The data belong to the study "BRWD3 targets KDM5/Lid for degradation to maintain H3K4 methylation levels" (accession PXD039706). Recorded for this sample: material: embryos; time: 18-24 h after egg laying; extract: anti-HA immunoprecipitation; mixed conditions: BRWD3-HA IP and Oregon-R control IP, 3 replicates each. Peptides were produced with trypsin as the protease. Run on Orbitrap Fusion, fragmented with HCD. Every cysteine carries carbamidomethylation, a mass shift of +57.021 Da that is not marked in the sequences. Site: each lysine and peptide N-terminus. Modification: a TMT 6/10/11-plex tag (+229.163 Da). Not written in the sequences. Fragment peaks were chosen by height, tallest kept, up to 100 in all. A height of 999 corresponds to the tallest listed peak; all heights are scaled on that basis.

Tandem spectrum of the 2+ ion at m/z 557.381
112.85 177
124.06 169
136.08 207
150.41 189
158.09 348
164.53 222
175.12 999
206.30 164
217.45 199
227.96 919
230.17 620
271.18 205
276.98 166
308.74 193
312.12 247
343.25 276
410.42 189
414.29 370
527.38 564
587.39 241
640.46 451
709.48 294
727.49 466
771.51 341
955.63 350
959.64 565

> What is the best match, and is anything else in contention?
LALLSVLR
Assignment confidence: 0.99
Close rivals: -

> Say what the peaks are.
158.09: y1-NH3; 175.12: y1; 230.17: cleaved tag; 271.18: y2-NH3; 343.25: b1; 414.29: b2; 527.38: b3; 587.39: y5; 640.46: b4; 709.48: b5-H2O; 727.49: b5; 771.51: y7

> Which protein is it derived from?
SD16537p (rictor, Q7YU91), residues 286 to 293.